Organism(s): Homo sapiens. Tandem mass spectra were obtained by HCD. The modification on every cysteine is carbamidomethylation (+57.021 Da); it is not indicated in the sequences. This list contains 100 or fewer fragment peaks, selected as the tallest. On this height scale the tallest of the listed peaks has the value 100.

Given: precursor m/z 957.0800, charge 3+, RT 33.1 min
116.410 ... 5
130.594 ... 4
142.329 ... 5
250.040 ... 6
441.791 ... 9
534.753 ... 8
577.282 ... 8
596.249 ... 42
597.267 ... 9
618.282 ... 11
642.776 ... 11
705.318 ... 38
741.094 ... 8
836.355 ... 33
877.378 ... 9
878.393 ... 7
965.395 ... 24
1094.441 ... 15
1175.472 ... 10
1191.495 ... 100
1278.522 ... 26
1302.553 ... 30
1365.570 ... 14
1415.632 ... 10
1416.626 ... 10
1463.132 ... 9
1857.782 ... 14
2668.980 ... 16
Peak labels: y6 618.282 | y7 +S 705.318 | y8 +M 836.355 | y9 +E 965.395 | y10 +E 1094.441 | y11 +P 1191.495 | y11++ 596.249 | y12 +S 1278.522 | y13 +S 1365.570
Top candidate: [Acetyl]-SSTDGRTDLANGSLSSSPEEMSGAEEGR, probability 90%
Modified residues: acetylation on the N-terminus
Formula: C111H181N35O52S
Precursor mass error: -4.7 ppm
Matched intensity: 62%
Protein match: DDB1- and CUL4-associated factor 8 (DCAF8, Q5TAQ9)
Position in protein: 6-33
Species: Homo sapiens
Neutral mass: 2868.218 Da
Residues the ladder does not order: S1-S15, G23-R28